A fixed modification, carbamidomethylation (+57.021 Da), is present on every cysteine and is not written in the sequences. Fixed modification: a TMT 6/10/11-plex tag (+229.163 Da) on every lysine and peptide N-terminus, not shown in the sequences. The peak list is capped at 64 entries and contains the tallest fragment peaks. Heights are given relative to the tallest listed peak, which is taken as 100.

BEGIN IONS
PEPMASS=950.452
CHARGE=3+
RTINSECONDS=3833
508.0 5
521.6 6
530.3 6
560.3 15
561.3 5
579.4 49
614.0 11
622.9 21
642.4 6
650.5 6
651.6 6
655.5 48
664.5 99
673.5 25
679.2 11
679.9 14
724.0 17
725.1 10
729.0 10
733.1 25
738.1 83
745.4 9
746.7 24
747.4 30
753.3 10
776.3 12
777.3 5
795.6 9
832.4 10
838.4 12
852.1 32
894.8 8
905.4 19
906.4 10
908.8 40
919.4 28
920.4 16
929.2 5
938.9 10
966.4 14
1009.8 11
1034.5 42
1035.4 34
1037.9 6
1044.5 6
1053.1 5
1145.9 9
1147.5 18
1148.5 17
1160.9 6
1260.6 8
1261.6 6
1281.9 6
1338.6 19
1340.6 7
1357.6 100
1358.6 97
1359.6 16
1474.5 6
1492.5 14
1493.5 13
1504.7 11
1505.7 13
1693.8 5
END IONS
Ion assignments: y12 = 1357.6 | y12+i = 1358.6 | b8^2 = 579.4 | y9 = 1034.5 | b14^2 = 908.8 | y9+i = 1035.4 | b13^2 = 852.1 | y8 = 919.4 | b10^2 = 673.5 | b11^2 = 746.7 | b9^2 = 622.9 | b6 = 905.4 | b22^2 = 1338.6 | y10 = 1147.5 | y10+i = 1148.5 | y8+i = 920.4 | b3 = 560.3 | b11 = 1492.5 | b15^2 = 966.4 | b11+i = 1493.5 | b5 = 776.3 | b16^2 = 1009.8 | y13 = 1504.7 | y12^2 = 679.2 | y7 = 832.4 | b6+i = 906.4 | y13^2 = 753.3 | y6 = 745.4 | b12^2 = 795.6 | y20^2 = 1145.9 | y11 = 1260.6 | y12-NH3 = 1340.6 | y18^2 = 1037.9 | y11+i = 1261.6 | y4 = 530.3 | b11-H2O = 1474.5 | b7^2 = 521.6 | b17^2 = 1053.1 | b5+i = 777.3 | b3+i = 561.3
What it could be:
* SQDSEEHDSTFPLIDSSSQNQIR 99%
Chemical formula: C115[13C]4H186N33[15N]O47 | Calculated monoisotopic mass: 2848.3314 Da | Matched intensity: 64% | Bonds covered: 16 of 22 | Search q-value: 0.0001 | From protein: Putative RNA polymerase II subunit B1 CTD phosphatase RPAP2 (RPAP2, Q8IXW5) | Location: 480-502 | Taxon: Homo sapiens

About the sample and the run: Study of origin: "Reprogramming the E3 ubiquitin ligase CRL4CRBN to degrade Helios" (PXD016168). The sample originates from Homo sapiens. The sample: run type: fraction series; strain: Jurkat; material: cells; health: T-cell acute lymphoblastic leukemia cell line; time: 4 hours; tmt channels: vehicle (DMSO) x3, ALV1 1 µM, ALV2 1 µM; fraction: 6. Peptides were produced with trypsin as the protease. Instrument: Orbitrap Fusion Lumos, CID. Low-resolution MS/MS; allow 0.5 m/z on fragment masses.